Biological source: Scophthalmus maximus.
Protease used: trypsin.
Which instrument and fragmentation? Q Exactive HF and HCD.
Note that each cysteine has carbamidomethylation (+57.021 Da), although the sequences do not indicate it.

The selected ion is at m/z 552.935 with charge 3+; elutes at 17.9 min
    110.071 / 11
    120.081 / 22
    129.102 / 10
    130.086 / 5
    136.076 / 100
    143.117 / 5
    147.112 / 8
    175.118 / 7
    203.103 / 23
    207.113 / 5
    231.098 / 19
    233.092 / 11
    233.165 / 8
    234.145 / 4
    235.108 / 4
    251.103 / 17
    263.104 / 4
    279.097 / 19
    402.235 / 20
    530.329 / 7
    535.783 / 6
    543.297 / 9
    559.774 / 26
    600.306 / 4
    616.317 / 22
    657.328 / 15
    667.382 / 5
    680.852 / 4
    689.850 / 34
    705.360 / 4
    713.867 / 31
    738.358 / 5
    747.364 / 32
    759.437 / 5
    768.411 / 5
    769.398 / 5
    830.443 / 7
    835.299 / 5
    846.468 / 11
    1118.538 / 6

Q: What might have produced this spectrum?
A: YDFLCQYHKPASK
How sure: firm

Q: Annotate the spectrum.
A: y1 = 147.112 | y2 = 234.145 | y4 = 402.235 | y5 = 530.329 | y6 = 667.382 | y9 = 1118.538 | y9 2+ = 559.774 | y10 2+ = 616.317 | y11 2+ = 689.850 | y12 2+ = 747.364 | b2 = 279.097 | y1-H2O = 129.102 | y1-NH3 = 130.086 | y11-H2O 2+ = 680.852 | y12-H2O 2+ = 738.358 | a2 = 251.103 | DF-CO internal = 235.108 | DF internal = 263.104 | imm H = 110.071 | imm F = 120.081 | imm Y = 136.076

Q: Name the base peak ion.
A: For m/z 136.076, the assignment is imm Y: the immonium ion of tyrosine.